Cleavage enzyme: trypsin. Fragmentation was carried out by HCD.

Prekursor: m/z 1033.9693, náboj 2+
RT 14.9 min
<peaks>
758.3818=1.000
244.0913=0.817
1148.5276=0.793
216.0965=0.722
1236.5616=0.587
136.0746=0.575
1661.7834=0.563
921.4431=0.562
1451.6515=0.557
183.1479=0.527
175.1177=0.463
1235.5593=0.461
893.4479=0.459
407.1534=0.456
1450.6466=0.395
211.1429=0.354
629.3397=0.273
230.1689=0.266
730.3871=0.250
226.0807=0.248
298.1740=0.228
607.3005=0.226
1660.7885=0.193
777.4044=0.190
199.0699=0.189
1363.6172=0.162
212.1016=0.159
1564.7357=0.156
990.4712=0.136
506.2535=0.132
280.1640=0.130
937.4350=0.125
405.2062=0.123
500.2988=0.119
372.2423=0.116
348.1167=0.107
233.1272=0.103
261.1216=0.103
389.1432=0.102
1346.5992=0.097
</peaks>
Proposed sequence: NEYPLSQSPNC[Carbamidomethyl]GITTTER (near certain)
Modified residues: carbamidomethylation on C11
Formula: C85H135N25O33S
Monoisotopic mass: 2065.9375 Da
Share of listed intensity explained: 68%
Bonds covered: 12 of 17
Precursor neutral mass: 2065.924 Da
Fragment matches: 175.1177 = y1, 405.2062 = y3, 506.2535 = y4, 607.3005 = y5, 777.4044 = y7, 937.4350 = y8, 1148.5276 = y10, 1235.5593 = y11, 1363.6172 = y12, 1450.6466 = y13, 1660.7885 = y15, 244.0913 = b2, 407.1534 = b3, 1346.5992 = y12-NH3, 226.0807 = b2-H2O, 389.1432 = b3-H2O, 216.0965 = a2, 183.1479 = internal-PL-CO, 211.1429 = internal-PL, 212.1016 = internal-PN, 233.1272 = internal-YP-CO, 261.1216 = internal-YP, 280.1640 = internal-PLS-H2O, 298.1740 = internal-PLS, 136.0746 = immonium Y, 1236.5616 = y11 isotope, 1451.6515 = y13 isotope